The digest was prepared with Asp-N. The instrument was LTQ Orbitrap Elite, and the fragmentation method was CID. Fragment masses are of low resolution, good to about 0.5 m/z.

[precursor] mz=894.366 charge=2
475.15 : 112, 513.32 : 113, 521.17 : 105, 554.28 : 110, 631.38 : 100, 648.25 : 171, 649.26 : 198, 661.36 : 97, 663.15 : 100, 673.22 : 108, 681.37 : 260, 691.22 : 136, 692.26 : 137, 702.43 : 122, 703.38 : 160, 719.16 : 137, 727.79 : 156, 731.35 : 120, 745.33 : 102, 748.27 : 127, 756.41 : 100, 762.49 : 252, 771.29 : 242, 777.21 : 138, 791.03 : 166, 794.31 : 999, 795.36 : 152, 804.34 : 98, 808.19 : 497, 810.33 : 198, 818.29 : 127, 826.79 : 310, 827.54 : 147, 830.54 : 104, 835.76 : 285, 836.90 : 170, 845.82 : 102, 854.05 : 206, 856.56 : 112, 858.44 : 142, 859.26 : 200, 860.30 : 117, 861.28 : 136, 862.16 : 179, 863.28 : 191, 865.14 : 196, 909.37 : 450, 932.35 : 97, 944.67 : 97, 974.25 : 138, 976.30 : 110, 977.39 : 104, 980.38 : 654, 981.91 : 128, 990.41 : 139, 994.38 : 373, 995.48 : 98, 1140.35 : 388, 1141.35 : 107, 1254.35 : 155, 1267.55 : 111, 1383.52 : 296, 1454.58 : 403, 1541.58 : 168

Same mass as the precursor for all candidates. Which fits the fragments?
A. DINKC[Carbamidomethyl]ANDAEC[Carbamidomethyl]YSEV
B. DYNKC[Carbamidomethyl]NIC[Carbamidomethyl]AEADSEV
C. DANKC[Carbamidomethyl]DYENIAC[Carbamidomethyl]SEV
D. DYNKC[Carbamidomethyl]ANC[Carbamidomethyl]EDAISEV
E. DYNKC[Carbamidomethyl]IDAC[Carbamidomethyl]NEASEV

E = DYNKC[Carbamidomethyl]IDAC[Carbamidomethyl]NEASEV. Count of matched b and y ions: 8 for A, 11 for B, 7 for C, 11 for D and 19 for E.

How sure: 0.99
Assignments: [(521.17, "b4"), (648.25, "y6"), (663.15, "b5-H2O"), (681.37, "b5"), (777.21, "b6-NH3"), (794.31, "b6"), (795.36, "b6 iso1"), (808.19, "y7"), (861.28, "y8-H2O"), (909.37, "b7"), (980.38, "b8"), (994.38, "y9"), (995.48, "y9 iso1"), (1140.35, "b9"), (1141.35, "b9 iso1"), (1254.35, "b10"), (1267.55, "y11"), (1383.52, "b11"), (1454.58, "b12"), (1541.58, "b13")]